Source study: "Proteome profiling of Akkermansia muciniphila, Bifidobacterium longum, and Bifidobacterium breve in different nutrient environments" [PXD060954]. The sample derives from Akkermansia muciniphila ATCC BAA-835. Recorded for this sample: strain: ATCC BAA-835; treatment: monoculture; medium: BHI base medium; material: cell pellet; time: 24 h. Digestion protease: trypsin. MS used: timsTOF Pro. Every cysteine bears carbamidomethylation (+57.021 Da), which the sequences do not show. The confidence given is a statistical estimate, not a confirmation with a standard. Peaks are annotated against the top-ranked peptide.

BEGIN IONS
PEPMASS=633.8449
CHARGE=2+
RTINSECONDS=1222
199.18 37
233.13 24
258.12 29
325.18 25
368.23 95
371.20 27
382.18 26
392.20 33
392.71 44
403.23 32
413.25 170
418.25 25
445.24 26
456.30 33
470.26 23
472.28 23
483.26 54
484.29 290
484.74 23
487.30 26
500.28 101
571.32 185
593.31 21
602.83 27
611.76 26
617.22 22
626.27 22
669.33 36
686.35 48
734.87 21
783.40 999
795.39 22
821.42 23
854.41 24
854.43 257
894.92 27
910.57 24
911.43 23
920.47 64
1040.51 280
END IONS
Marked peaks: 199.18 a2+, 371.20 int(LWA), 392.20 y7++, 403.23 y3+, 413.25 b3+, 483.26 y4-NH3+, 484.29 b4+, 500.28 y4+, 571.32 y5+, 669.33 y6-NH3+, 686.35 y6+, 783.40 y7+, 854.43 y8+, 1040.51 y9+
Shortlist:
#1 ILWAPDAPDLR, very strong
Mods: none; Chemical formula: C59H91N15O16; Calculated monoisotopic mass: 1265.6768 Da; Precursor error: -1.2 ppm; Matched intensity: 77%; Bonds covered: 7 of 10; Protein: DNA replication and repair protein RecF (recF, B2UPF6); Residues: 80-90; Organism: Akkermansia muciniphila; Order not shown by the fragments: D9-R11